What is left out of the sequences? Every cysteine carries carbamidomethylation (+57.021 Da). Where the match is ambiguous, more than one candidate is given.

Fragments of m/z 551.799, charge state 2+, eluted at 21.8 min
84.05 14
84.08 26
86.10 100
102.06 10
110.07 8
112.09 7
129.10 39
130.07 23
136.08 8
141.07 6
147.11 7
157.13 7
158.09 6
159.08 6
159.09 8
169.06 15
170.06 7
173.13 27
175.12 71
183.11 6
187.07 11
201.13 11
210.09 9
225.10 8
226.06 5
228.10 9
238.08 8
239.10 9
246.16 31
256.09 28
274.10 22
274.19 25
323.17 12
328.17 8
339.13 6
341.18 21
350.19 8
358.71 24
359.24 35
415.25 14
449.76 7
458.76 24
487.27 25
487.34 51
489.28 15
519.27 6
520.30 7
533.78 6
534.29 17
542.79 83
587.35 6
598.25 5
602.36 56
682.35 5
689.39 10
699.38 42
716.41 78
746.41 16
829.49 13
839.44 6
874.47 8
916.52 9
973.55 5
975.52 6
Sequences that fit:
1) EGSLNDKLAR - 99%
PTMs: none
Calculated mass: 1101.5778 Da
Backbone bonds with an ion: 9 of 9
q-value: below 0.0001
Residues the ladder does not order: none
Assignments:
* 86.10 = L/I immonium
* 542.79 = parent-H2O++
* 716.41 = y6
* 175.12 = y1
* 602.36 = y5
* 487.34 = y4
* 699.38 = y6-NH3
* 359.24 = y3
* 246.16 = y2
* 256.09 = b3-H2O
* 173.13 = int. SL-CO
* 84.08 = K-NH3 immonium
* 487.27 = y9++
* 358.71 = y6++
* 458.76 = y8++
* 274.10 = b3
* 169.06 = b2-H2O
* 415.25 = y7++
* 84.05 = E-H2O immonium
* 829.49 = y7
* 201.13 = int. SL
* 187.07 = b2
* 102.06 = a1
* 916.52 = y8
* 350.19 = y6-NH3++
* 449.76 = y8-H2O++
* 112.09 = R-NH3 immonium
* 158.09 = y1-NH3
* 159.08 = a2
* 839.44 = b8-H2O
* 183.11 = int. SL-H2O
* 973.55 = y9
* 598.25 = b6-H2O

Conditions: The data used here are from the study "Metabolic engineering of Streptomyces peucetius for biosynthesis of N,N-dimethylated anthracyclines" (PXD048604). Sample: Streptomyces peucetius subsp. caesius. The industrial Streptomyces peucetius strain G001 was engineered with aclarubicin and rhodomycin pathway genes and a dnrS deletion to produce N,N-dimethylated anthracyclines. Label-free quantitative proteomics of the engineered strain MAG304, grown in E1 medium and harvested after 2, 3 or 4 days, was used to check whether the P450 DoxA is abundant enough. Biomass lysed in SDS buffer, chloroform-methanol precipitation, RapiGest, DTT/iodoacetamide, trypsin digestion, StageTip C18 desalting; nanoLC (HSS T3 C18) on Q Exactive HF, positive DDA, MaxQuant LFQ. The protease here was trypsin. MS/MS on Q Exactive HF, fragmentation by HCD.